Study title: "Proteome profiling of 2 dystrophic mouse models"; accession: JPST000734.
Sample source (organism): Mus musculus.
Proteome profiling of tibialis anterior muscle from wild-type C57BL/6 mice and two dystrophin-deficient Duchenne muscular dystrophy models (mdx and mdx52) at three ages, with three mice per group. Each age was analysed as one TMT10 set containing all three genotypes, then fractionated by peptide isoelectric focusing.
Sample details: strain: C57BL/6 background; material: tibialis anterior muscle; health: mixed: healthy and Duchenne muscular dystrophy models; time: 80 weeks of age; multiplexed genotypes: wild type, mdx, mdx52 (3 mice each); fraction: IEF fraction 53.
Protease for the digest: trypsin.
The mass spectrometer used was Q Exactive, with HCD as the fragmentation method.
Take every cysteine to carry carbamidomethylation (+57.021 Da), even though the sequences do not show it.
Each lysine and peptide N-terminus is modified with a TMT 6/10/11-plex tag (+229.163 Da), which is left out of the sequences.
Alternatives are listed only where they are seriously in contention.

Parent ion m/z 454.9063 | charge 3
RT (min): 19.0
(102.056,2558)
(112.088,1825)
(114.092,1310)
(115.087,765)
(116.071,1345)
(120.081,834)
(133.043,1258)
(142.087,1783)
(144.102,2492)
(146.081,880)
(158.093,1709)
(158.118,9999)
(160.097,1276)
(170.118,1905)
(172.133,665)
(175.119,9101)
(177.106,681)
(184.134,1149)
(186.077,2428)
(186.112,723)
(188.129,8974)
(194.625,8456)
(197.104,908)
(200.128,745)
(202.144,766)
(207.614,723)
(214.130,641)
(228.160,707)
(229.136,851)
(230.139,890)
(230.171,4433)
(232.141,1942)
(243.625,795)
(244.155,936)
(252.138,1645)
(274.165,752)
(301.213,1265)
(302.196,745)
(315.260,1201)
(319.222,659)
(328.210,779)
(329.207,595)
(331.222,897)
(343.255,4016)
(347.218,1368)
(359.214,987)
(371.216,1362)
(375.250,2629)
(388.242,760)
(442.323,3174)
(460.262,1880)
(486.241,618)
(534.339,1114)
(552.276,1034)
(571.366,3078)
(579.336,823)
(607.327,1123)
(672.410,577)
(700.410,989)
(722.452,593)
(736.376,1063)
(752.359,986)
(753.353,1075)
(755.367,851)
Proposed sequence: LVEECN[+0.9840]GRR (prob. 99%)
Mods: deamidation on N6; Elemental formula: C52[13C]4H96N17[15N]O19S; Share of listed intensity explained: 43%; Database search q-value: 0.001; Organism: Mus musculus; Order not fixed by the main ion series: none
Fragment ions: y1 at 175.119 | y2 at 331.222 | y3 at 388.242 | y3++ at 194.625 | y4++ at 252.138 | b1 at 343.255 | b2 at 442.323 | b3 at 571.366 | b4 at 700.410 | y1-NH3 at 158.093 | y3-NH3 at 371.216 | y3-NH3++ at 186.112 | y4-NH3 at 486.241 | y4-NH3++ at 243.625 | a1 at 315.260 | a4 at 672.410 | immonium E at 102.056 | immonium R-NH3 at 112.088 | immonium C(cam) at 133.043 | intact tag at 230.171